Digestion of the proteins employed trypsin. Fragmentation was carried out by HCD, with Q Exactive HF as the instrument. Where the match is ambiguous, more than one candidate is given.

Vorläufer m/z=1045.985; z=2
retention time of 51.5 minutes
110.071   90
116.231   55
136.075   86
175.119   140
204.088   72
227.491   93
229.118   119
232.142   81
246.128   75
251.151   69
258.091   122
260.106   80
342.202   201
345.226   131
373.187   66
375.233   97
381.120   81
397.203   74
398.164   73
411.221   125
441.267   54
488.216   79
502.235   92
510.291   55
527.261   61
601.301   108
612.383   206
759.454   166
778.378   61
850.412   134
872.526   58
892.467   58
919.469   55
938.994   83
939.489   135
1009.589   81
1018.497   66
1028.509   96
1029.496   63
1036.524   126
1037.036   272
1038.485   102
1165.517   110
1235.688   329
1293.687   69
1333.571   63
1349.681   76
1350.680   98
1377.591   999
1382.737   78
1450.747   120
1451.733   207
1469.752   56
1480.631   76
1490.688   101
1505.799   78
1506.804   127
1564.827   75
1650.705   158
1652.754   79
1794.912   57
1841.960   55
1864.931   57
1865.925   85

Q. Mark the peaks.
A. 175.119 -> y1 | 229.118 -> b2 | 342.202 -> b3 | 373.187 -> internal IVC[+57.0215] | 375.233 -> y3 | 441.267 -> b4 | 488.216 -> internal DIVC[+57.0215] | 601.301 -> b5 | 850.412 -> y8 | 1165.517 -> y11 | 1377.591 -> y13 | 1490.688 -> y14 | 1650.705 -> y15

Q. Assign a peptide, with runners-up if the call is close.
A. LDIVC[+57.0215]IPDEADMGTADSLR (confidence 0.99)

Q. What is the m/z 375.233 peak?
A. It is y3 at m/z 375.233: the last 3 residues (SLR), charge 1+.